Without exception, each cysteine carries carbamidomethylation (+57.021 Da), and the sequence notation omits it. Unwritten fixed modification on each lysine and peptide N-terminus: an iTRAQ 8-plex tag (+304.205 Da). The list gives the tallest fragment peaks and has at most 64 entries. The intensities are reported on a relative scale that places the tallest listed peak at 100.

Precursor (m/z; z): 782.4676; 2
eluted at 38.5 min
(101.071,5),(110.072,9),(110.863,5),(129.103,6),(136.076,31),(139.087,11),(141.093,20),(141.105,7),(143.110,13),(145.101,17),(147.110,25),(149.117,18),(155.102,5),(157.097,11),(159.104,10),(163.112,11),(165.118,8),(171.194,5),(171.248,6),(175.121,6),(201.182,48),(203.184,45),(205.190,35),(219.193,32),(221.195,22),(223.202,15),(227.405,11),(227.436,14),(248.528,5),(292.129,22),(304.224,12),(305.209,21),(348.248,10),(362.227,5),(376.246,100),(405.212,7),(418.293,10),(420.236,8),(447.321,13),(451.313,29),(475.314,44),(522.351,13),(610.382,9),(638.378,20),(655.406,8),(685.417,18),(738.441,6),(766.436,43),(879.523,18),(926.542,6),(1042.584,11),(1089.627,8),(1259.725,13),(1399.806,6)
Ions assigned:
y1	451.31
y2	522.35
y3	685.42
y5	926.54
y6	1089.63
b1	376.25
b2	475.31
b3	638.38
b4	766.44
b5	879.52
b6	1042.58
a1	348.25
a2	447.32
a3	610.38
a4	738.44
YQI internal	405.21
imm(Q)	101.07
imm(Y)	136.08
tag ion	305.21
Possible sequences:
1. AVYQIYAK 99%
PTMs: only the fixed ones | Formula: C60[13C]14H118N16[15N]2O18 | Cleavages seen: 7 of 7

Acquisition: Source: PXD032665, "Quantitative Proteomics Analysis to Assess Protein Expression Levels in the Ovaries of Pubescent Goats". Sample species: Capra hircus. Sample details: strain: Anhui white goat; material: ovary; itraq mix: prepubertal and pubertal ovaries. The peptides result from digestion with trypsin. Acquired on Q Exactive HF.